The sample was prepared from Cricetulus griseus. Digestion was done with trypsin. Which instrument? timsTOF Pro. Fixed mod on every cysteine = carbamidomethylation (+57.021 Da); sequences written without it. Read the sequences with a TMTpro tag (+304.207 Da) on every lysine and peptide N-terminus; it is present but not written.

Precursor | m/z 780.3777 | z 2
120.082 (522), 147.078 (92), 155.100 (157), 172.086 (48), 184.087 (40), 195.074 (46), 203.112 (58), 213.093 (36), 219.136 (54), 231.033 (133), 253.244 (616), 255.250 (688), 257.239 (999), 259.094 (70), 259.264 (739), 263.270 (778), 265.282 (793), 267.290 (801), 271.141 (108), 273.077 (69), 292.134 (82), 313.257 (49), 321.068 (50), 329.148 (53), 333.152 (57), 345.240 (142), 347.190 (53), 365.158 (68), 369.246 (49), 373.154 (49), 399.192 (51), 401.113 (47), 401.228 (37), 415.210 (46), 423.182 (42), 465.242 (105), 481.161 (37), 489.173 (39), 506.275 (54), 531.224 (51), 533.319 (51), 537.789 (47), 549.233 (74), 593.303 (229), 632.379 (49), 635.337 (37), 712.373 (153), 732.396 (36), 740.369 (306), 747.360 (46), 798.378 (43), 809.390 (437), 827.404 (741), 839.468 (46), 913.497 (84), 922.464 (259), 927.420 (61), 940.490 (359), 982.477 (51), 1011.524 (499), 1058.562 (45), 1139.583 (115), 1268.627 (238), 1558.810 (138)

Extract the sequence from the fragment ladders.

The precursor's neutral mass is 1558.741 Da, given m/z 780.3777 and charge 2+.

The b ladder begins at 1.007 (a proton) and is read from the N-terminus:
b1 465.242: +464.235 = C(+57.02) with the terminal +304.21
b2 593.303: +128.061 = Q
b3 740.369: +147.066 = F
b4 827.404: +87.035 = S
b5 940.490: +113.086 = L/I
b6 1011.524: +71.034 = A
b7 1139.583: +128.059 = Q
b8 1268.627: +129.044 = E
Spacing between the final b ion and MH+ minus water: 273.11 = a gap consistent with C(+57.02) + L/I, or S + W

Combined: CQFSLAQE[273.11]. These steps give only the mass of each gap. Each L may be isoleucine.

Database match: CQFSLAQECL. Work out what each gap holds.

273.11: C[Carbamidomethyl]L, 273.115 by calculation
Its calculated mass is 1558.744 Da, and the precursor gives 1558.741.

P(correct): 99%
Fragment matches: 827.404 -> b4, 120.082 -> imm(F), 1011.524 -> b6, 809.390 -> b4-H2O, 940.490 -> b5, 740.369 -> b3, 1268.627 -> b8, 593.303 -> b2, 712.373 -> a3, 1139.583 -> b7, 465.242 -> b1, 292.134 -> y2, 549.233 -> y4, 329.148 -> int(AQE), 531.224 -> y4-H2O, 489.173 -> int(AQEC)